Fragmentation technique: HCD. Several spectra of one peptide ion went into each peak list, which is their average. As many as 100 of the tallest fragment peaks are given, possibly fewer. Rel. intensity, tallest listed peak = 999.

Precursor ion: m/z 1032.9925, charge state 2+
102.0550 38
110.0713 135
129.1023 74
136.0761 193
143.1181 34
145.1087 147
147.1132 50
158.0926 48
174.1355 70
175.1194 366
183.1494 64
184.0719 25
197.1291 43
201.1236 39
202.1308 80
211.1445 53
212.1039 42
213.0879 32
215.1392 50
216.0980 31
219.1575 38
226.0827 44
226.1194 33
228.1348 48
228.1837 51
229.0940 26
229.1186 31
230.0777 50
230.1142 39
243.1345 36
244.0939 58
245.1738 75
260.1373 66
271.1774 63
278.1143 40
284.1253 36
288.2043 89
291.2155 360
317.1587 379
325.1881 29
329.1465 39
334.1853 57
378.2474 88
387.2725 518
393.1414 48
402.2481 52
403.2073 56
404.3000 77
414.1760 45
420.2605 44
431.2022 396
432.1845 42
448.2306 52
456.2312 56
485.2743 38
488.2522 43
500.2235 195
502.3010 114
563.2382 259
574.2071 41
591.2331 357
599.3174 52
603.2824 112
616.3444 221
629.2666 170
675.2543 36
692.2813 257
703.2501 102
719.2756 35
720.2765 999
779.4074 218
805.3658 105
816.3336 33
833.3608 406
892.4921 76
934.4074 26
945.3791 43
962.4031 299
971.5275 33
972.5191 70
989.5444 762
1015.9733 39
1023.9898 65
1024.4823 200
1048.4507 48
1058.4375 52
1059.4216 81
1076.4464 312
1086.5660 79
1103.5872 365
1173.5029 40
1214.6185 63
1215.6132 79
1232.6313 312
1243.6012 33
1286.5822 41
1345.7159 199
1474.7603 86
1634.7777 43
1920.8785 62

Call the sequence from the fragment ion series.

Precursor m/z = 1032.9925, charge = 2+, neutral mass = 2063.970 Da.

y ladder (C-terminus first), start = water + proton (19.018):
y1 175.1194: +156.1016 = R
y2 288.2043: +113.0849 = L/I
y3 387.2725: +99.0682 = V
y4 502.3010: +115.0285 = D
y5 616.3444: +114.0434 = N
y6 779.4074: +163.0630 = Y
y7 892.4921: +113.0847 = L/I
y8 989.5444: +97.0523 = P
y9 1103.5872: +114.0428 = N
y10 1232.6313: +129.0441 = E
y11 1345.7159: +113.0846 = L/I
y12 1474.7603: +129.0444 = E
y? 1634.7777: +160.0174 = perhaps C + G (order unknown)
From the last y ion to the whole peptide (MH+): 430.20 = residues left unassigned

b fragments, read from the N-terminus, starting with one proton (1.007):
b1 202.1308: +201.1235 = G with the terminal +144.10
b2 317.1587: +115.0279 = D
b3 431.2022: +114.0435 = N
b? 591.2331: +160.0309 = perhaps C + G (order unknown)
b? 720.2765: +129.0434 = E
b? 833.3608: +113.0843 = L/I
b? 962.4031: +129.0423 = E
b? 1076.4464: +114.0433 = N
b? 1173.5029: +97.0565 = P
b? 1286.5822: +113.0793 = L/I

Sequence with mass gaps: [iTRAQ4plex]-GDN{160.0309}ELENPLYNDVLR. I and L are not distinguished.

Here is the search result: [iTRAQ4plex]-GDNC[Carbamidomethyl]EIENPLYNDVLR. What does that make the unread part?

160.0309: C[Carbamidomethyl], 160.031 by calculation
The whole peptide comes to 2063.970 Da, against 2063.970 measured.

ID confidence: almost certain, 99%
Annotation: 102.0550 E immonium; 136.0761 Y immonium; 145.1087 whole tag; 158.0926 y(1)-NH3; 174.1355 a(1); 175.1194 y(1); 183.1494 int PL-CO; 202.1308 b(1); 211.1445 int PL; 212.1039 int NP; 215.1392 int EI-CO; 216.0980 int EN-CO; 226.0827 int EN-H2O; 230.0777 int DN; 243.1345 int EI; 244.0939 int EN; 271.1774 y(2)-NH3; 278.1143 int YN; 288.2043 y(2); 317.1587 b(2); 325.1881 int NPL; 329.1465 int NDV; 387.2725 y(3); 393.1414 int YND; 403.2073 a(3); 414.1760 b(3)-NH3; 431.2022 b(3); 485.2743 y(4)-NH3; 488.2522 int NPLY; 502.3010 y(4); 563.2382 a(4); 574.2071 b(4)-NH3; 591.2331 b(4); 599.3174 y(5)-NH3; 603.2824 int PLYND; 616.3444 y(5); 692.2813 a(5); 703.2501 b(5)-NH3; 720.2765 b(5); 779.4074 y(6); 805.3658 a(6); 816.3336 b(6)-NH3; 833.3608 b(6); 892.4921 y(7); 934.4074 a(7); 945.3791 b(7)-NH3; 962.4031 b(7); 971.5275 y(8)-H2O; 972.5191 y(8)-NH3; 989.5444 y(8); 1023.9898 parent-H2O++; 1024.4823 parent-NH3++; 1048.4507 a(8); 1058.4375 b(8)-H2O; 1059.4216 b(8)-NH3; 1076.4464 b(8); 1086.5660 y(9)-NH3; 1103.5872 y(9); 1173.5029 b(9); 1214.6185 y(10)-H2O; 1215.6132 y(10)-NH3; 1232.6313 y(10); 1286.5822 b(10); 1345.7159 y(11); 1474.7603 y(12); 1634.7777 y(13)